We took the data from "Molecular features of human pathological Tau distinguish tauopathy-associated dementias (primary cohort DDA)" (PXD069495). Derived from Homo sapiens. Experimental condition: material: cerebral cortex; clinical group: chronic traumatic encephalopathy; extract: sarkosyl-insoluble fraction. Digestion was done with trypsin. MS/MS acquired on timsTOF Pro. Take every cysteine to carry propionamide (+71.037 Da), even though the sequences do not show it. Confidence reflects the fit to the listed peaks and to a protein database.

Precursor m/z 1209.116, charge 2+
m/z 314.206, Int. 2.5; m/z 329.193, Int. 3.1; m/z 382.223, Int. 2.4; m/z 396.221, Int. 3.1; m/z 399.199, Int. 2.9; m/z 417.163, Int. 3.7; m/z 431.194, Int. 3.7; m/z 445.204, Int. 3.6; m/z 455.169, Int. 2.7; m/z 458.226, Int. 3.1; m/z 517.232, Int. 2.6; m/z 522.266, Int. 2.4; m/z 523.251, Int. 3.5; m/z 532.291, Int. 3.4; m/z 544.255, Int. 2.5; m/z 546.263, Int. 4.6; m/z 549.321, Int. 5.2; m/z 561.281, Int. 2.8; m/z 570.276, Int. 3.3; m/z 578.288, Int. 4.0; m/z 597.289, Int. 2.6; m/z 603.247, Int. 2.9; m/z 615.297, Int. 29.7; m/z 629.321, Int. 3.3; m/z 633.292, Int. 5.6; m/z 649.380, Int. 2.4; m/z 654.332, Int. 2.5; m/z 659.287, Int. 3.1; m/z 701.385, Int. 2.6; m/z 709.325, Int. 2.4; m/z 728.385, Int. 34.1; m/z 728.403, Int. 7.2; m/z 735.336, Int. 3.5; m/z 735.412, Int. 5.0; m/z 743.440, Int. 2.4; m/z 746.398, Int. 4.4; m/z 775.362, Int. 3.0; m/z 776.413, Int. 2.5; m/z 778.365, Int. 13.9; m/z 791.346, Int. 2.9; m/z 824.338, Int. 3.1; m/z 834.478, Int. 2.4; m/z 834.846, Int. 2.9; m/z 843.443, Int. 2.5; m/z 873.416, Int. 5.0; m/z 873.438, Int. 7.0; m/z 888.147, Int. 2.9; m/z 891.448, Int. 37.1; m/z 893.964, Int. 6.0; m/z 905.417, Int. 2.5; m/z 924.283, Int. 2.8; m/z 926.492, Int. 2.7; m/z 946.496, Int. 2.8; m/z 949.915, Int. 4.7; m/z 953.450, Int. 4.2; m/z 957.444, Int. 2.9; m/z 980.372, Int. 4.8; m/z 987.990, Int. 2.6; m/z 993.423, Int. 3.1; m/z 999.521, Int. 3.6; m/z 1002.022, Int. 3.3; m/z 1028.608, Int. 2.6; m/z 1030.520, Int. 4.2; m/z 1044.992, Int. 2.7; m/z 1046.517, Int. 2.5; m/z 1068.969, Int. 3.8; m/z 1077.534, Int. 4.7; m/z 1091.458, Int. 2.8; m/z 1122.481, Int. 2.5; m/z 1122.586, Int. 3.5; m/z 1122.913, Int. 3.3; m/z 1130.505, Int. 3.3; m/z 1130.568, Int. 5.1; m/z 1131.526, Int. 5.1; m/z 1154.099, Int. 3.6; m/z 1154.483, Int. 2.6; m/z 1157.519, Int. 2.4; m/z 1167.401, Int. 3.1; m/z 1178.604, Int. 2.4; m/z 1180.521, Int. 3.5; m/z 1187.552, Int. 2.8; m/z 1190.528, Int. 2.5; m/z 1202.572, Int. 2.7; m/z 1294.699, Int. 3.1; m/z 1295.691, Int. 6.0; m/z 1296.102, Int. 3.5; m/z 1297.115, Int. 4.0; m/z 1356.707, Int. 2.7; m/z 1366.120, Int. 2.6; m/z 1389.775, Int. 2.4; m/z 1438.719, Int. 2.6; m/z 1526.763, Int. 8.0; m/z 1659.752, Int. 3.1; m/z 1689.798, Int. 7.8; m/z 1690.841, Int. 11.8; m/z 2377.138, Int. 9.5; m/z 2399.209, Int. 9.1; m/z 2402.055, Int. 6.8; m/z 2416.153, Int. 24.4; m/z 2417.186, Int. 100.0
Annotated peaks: y4+ = 549.32 | y6+ +SV = 735.41 | y9+ +TM(ox)F = 1130.57 | y13+ = 1526.76 | y14+ +Y = 1689.80 | b5+ = 544.26 | b6+ +A = 615.30 | b7+ +I = 728.39 | b8+ +Y = 891.45 | y4-NH3+ = 532.29 | b6-H2O+ = 597.29 | b8-H2O+ = 873.44 | precursor+ = 2417.19
Ranked matches: {"DVVTEAIYPEAVTM(ox)FSVNLFR": "90%"}
Mods: oxidation on M14
Share of listed intensity explained: 42%
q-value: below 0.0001
Source protein: Serine/threonine-protein phosphatase 2A 56 kDa regulatory subunit delta isoform (PPP2R5D, Q14738)
Residues: 161-181
Measured neutral mass: 2416.217 Da
Residues the ladder does not order: D1-E5, P9-V12, T13-F15, S16-V17, N18-R21